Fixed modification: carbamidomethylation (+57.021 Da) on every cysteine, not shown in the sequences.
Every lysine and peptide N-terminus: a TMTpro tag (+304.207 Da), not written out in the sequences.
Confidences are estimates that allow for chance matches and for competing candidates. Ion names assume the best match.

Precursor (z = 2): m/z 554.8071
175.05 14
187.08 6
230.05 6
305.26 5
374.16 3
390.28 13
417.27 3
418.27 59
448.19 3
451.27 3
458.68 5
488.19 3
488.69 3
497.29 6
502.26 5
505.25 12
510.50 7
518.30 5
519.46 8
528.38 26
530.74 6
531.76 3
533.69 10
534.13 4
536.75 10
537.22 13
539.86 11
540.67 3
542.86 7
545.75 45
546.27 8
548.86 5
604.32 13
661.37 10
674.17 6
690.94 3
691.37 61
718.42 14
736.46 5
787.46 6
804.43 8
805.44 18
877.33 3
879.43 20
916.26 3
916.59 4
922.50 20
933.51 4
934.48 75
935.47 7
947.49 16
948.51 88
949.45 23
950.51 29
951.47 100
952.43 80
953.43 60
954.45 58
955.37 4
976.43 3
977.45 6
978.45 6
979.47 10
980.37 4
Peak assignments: 175.05 y_1; 448.19 y_4; 505.25 y_5; 691.37 y_6; 418.27 b_1; 604.32 b_2; 661.37 b_3; 718.42 b_4; 805.44 b_5; 934.48 b_6; 374.16 y_3-NH3; 488.19 y_5-NH3; 787.46 b_5-H2O; 390.28 a_1; 545.75 precursor-H2O 2+; 935.47 b_6 13C
Candidates:
1. IWGGSER	0.99
Precursor error: -0.1 ppm | Share of listed intensity explained: 33% | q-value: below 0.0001 | Source protein: Glutamine synthetase type I (KY5_2234c, A0A291Q6M2) | Location: 344-350

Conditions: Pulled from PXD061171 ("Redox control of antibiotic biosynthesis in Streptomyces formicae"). Sample species: Streptomyces formicae. The sample: material: whole-cell biomass; medium: SFM agar; time: 5 days growth. Proteolysis: trypsin. The mass spectrometer used was Orbitrap Eclipse, with CID as the fragmentation method. Low-resolution MS/MS; allow 0.5 m/z on fragment masses.